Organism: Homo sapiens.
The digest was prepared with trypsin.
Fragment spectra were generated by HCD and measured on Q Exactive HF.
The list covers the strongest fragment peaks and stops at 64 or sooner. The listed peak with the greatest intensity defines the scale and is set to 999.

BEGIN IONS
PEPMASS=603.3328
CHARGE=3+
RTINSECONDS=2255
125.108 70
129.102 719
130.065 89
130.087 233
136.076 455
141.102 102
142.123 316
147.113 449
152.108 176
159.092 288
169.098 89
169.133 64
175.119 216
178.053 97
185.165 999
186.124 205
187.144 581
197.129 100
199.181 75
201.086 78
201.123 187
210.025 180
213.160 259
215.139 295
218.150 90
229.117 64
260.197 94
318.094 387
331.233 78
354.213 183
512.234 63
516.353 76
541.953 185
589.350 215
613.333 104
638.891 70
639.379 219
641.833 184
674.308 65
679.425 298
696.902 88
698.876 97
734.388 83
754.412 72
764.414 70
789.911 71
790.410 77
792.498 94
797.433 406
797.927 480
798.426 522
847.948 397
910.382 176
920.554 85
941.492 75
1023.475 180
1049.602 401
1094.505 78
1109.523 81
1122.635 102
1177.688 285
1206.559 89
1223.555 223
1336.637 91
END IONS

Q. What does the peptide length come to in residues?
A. The peptide has 15 residues.

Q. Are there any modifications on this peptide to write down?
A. Yes. To report: carbamidomethylation on K12.

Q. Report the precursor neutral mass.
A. It comes to 1806.977 Da, via (m/z − 1.00728) × 3.

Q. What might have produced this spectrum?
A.
* LTSDDVKEQIYK(+57.02)LAK, strong, 90%

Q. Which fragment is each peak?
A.
* 129.102 = y1-H2O
* 130.087 = y1-NH3
* 136.076 = immonium Y
* 147.113 = y1
* 187.144 = a2
* 197.129 = b2-H2O
* 201.123 = y2-NH3
* 215.139 = b2
* 218.150 = y2
* 318.094 = internal SDD
* 331.233 = y3
* 516.353 = y4
* 589.350 = y9(2+)
* 638.891 = y10(2+)
* 679.425 = y5
* 792.498 = y6
* 797.433 = y13(2+)
* 847.948 = y14(2+)
* 920.554 = y7
* 1049.602 = y8
* 1177.688 = y9

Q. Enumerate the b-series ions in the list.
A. b2.

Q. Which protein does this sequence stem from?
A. Small ribosomal subunit protein uS15 (RPS13, P62277), residues 28 to 42.